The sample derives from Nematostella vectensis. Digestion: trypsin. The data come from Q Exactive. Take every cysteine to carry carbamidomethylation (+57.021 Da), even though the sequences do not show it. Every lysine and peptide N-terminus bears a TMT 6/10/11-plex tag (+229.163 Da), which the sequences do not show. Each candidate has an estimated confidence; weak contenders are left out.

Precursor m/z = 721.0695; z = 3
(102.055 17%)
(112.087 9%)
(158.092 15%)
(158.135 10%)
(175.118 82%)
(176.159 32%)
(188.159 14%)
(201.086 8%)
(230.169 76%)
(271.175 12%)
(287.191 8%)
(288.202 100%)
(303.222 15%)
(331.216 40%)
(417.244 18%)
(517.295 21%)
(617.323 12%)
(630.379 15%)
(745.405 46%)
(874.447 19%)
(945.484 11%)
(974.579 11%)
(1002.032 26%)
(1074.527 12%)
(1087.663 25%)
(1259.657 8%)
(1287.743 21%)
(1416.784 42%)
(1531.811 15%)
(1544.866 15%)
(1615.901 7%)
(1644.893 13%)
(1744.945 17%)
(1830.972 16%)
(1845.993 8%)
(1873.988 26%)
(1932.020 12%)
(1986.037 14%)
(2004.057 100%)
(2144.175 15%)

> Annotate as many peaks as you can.
175.118  y_1 +R
288.202  y_2 +L
417.244  y_3 +E
617.323  y_5 +AE
974.579  y_6 +K
1087.663  y_7 +L
1287.743  y_9 +AE
1416.784  y_10 +E
1531.811  y_11 +D
1644.893  y_12 +L
1830.972  y_13 +W
331.216  b_1 +T
517.295  b_2 +W
630.379  b_3 +L
745.405  b_4 +D
874.447  b_5 +E
945.484  b_6 +A
1074.527  b_7 +E
1544.866  b_9 +LK
1615.901  b_10 +A
1744.945  b_11 +E
1873.988  b_12 +E
158.092  y_1-17
271.175  y_2-17
303.222  a_1
1845.993  a_12
201.086  int. EA
102.055  immonium E
112.087  immonium R-17
230.169  whole tag

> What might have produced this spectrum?
TWLDEAELKAEELR, 99%

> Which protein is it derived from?
Calponin-homology (CH) domain-containing protein (NEMVEDRAFT_v1g211305, A7SF38), residues 1427 to 1440.

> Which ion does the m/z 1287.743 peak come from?
m/z: 1287.743 | Ion: y_9 | Description: the last 9 residues (AELKAEELR), charge 1+

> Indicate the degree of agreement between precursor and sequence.
The deviation from the calculated m/z of 721.0684 is +1.6 ppm.